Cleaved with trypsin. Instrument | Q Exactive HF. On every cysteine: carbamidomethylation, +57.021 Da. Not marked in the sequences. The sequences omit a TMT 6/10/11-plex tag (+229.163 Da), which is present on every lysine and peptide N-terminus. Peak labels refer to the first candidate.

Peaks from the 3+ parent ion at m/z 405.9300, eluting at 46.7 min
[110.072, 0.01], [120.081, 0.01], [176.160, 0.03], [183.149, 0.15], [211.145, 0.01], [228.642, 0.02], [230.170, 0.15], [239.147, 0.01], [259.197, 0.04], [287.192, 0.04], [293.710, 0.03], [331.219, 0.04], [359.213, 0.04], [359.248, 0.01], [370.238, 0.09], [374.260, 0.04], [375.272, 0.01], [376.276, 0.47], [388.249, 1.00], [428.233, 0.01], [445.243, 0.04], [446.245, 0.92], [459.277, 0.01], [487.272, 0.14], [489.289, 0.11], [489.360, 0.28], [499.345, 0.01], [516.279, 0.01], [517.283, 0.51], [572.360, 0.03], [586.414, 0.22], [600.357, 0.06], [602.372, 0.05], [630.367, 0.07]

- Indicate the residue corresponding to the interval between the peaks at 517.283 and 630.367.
  Here the gap is 113.084, a match for leucine or isoleucine (L/I) with its residue mass of 113.084.

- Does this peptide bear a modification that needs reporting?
  No, none to report.

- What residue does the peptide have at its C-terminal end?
  Lysine, symbol K.

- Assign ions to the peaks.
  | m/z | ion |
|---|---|
| 183.15 | int. IP-CO |
| 211.15 | int. IP |
| 230.17 | whole tag |
| 293.71 | y3++ |
| 331.22 | b1 |
| 359.25 | y1-NH3 |
| 376.28 | y1 |
| 428.23 | b2-H2O |
| 446.25 | b2 |
| 489.29 | a3 |
| 489.36 | y2 |
| 517.28 | b3 |
| 586.41 | y3 |
| 602.37 | a4 |
| 630.37 | b4 |

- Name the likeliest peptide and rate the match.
  1. TDAIPIK: 99%

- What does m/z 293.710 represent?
  m/z 293.710 is labelled y3++, which refers to the last 3 residues (PIK), charge 2+.